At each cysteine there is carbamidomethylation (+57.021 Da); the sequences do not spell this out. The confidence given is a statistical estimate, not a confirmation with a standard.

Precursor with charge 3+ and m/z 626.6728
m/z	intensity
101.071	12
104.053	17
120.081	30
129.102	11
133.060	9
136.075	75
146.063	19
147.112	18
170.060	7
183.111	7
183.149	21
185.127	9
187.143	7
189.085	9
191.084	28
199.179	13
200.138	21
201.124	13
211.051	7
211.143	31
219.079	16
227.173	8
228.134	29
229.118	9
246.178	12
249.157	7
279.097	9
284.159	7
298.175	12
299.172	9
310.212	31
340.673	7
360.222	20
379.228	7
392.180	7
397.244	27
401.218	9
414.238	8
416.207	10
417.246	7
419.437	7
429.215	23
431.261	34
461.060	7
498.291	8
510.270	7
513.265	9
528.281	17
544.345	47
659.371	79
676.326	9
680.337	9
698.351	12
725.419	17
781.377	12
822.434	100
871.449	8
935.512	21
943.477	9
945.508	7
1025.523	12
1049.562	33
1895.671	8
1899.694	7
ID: MSPLVSTLNLYDIANVK
Assignment confidence: 99%
Formula: C84H140N20O26S
Precursor error: -0.1 ppm
Intensity explained: 75%
Interpreted peaks: immonium M 104.053, y1-H2O+ 129.102, immonium Y 136.075, y1+ 147.112, int(PL-CO) 183.149, int(IA) 185.127, int(ST) 189.085, a2+ 191.084, int(LN-CO) 200.138, int(DI-CO) 201.124, int(PL) 211.143, b2+ 219.079, int(LN) 228.134, int(DI) 229.118, y2+ 246.178, int(YD) 279.097, int(SPL) 298.175, int(IAN) 299.172, int(PLV) 310.212, y3+ 360.222, int(LYD) 392.180, int(SPLV) 397.244, a4+ 401.218, y4-NH3+ 414.238, b4+ 429.215, y4+ 431.261, int(PLVST) 498.291, b5-H2O+ 510.270, b5+ 528.281, y5+ 544.345, y6+ 659.371, b7-H2O+ 698.351, y7+ 822.434, y8+ 935.512, b9+ 943.477, y9+ 1049.562

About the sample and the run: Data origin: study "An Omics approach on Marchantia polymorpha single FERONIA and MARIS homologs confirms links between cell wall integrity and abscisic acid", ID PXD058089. The sample analysed here came from Marchantia polymorpha. Recorded for this sample: run type: fraction series; material: thallus with rhizoids; pooled conditions: Tak-1, Tak-2, Mpfer-1, Mpmri-1; extract: strong cation exchange fractionation; fraction: SCX fraction 7. Digestion of the proteins employed trypsin. Which instrument and fragmentation? Q Exactive Plus and HCD.